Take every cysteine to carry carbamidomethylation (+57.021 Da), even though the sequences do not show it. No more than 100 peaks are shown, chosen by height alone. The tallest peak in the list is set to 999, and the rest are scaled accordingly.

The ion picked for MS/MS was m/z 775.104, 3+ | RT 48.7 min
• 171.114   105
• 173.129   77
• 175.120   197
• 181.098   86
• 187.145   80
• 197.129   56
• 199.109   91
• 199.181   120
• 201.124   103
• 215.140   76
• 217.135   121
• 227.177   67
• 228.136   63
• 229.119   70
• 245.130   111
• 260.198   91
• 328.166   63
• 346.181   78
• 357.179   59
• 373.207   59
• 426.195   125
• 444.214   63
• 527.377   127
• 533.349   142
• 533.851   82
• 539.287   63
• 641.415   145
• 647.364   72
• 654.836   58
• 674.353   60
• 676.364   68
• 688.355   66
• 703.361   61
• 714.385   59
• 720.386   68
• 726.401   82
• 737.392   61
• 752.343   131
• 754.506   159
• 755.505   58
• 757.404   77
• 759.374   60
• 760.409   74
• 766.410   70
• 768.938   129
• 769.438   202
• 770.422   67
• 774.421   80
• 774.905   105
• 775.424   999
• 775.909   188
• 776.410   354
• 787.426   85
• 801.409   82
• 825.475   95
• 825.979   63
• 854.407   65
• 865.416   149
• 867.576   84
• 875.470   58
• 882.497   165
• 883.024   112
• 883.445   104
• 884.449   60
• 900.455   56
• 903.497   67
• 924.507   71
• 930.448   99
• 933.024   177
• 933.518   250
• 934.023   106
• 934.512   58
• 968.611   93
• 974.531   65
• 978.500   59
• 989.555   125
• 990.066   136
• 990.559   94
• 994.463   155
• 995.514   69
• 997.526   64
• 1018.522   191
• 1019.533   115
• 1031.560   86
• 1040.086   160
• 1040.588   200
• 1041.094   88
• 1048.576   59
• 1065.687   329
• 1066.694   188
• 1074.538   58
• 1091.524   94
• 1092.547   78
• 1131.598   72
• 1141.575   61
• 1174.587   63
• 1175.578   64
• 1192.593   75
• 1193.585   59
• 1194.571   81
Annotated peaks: 175.120 (y1+), 217.135 (a2+), 245.130 (b2+), 328.166 (b3-H2O+), 346.181 (b3+), 357.179 (int. INE), 527.377 (y4+), 533.349 (y9++), 533.851 (y9++ isotope), 641.415 (y5+), 674.353 (b6+), 754.506 (y6+), 755.505 (y6+ isotope), 760.409 (y13-NH3++), 768.938 (y13++), 769.438 (b7-H2O+), 770.422 (b7-NH3+), 787.426 (b7+), 825.475 (y14++), 825.979 (y14++ isotope), 867.576 (y7+), 882.497 (y15++), 924.507 (y16-NH3++), 933.024 (y16++), 933.518 (y16++ isotope), 934.023 (y16++ 2nd isotope), 968.611 (y8+), 989.555 (y17++), 1031.560 (y18-NH3++), 1040.086 (y18++), 1040.588 (y18++ isotope), 1041.094 (y18++ 2nd isotope), 1065.687 (y9+), 1066.694 (y9+ isotope)
Shortlist:
1. FPTLTNINENNPTLLNPIK(me)R (0.85)
Modified residues: methylation on K19; Chemical formula: C104H171N29O31; Calculated monoisotopic mass: 2322.2696 Da; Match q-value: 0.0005; Order not fixed by the main ion series: F1-P2, N8-N11, P17-K19

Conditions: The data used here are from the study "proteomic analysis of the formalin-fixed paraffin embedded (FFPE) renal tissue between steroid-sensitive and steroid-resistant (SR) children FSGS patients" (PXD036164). Sample from Homo sapiens. Experimental condition: material: kidney biopsy, formalin-fixed paraffin-embedded; clinical group: focal segmental glomerulosclerosis (children). Digested with trypsin. Instrument = Q Exactive HF; fragmentation = HCD.